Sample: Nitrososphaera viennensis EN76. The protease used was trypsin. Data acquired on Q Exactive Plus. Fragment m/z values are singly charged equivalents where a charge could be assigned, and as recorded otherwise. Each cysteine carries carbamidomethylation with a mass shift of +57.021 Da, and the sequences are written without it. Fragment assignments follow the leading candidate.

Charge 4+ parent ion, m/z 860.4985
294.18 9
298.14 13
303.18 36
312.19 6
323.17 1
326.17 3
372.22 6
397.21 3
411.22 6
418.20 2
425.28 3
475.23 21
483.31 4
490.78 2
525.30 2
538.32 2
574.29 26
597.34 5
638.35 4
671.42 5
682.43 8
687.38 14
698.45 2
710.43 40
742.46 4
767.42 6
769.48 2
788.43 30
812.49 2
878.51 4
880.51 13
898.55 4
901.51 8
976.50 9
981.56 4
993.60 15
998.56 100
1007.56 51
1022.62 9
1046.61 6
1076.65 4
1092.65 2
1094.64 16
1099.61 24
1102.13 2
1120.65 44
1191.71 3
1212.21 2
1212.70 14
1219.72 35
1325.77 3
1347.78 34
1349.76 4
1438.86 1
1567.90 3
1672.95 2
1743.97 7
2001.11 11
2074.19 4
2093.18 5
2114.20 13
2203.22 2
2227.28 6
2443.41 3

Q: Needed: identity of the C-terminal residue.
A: R (arginine).

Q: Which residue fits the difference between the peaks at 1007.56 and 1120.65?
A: Gap: 113.09 | Match: leucine or isoleucine (L/I) | Residue mass: 113.08

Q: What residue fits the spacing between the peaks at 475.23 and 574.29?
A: With a residue mass of 99.07, valine (V) matches the gap of 99.06.

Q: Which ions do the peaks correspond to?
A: y9 = 998.56 | b9 = 1007.56 | b10 = 1120.65 | b6 = 710.43 | y2 = 303.18 | b11 = 1219.72 | b12 = 1347.78 | y7 = 788.43 | y5 = 574.29 | y10 = 1099.61 | y4 = 475.23 | y11 = 1212.70 | y6 = 687.38 | internal-PAE = 298.14 | b19 = 2114.20 | b18 = 2001.11 | internal-LTP-18 = 294.18 | y8 = 901.51 | a6 = 682.43 | b16 = 1743.97 | b20 = 2227.28 | internal-IPAE = 411.22 | y19^2+ = 1046.61 | internal-LTP = 312.19 | internal-PAELVQ = 638.35 | y19-18 = 2074.19 | b8 = 878.51 | b4 = 483.31 | internal-PEV = 326.17 | internal-LLTP = 425.28 | y12 = 1325.77 | internal-PEVA = 397.21 | y14 = 1567.90 | y3 = 418.20 | y20-17 = 2203.22 | internal-PEVAK = 525.30 | b22-18^2+ = 1212.21 | b15 = 1672.95 | y20-17^2+ = 1102.13 | a10 = 1092.65 | y9-18^2+ = 490.78 | y13 = 1438.86

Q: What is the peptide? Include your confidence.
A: VRINNIPAELVQPEVAKELLLTPLTLVGDQR (prob. 99%)

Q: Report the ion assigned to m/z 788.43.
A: The ion at m/z 788.43 is y7, corresponding to the last 7 residues (TLVGDQR), charge 1+.

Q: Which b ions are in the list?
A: b4, b6, b8, b9, b10, b11, b12, b15, b16, b18, b19 and b20.

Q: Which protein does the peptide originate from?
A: 30S ribosomal protein S9 (rps9p, A0A060HLY8), residues 36 to 66.

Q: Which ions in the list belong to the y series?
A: y2, y3, y4, y5, y6, y7, y8, y9, y10, y11, y12, y13, y14 and y19.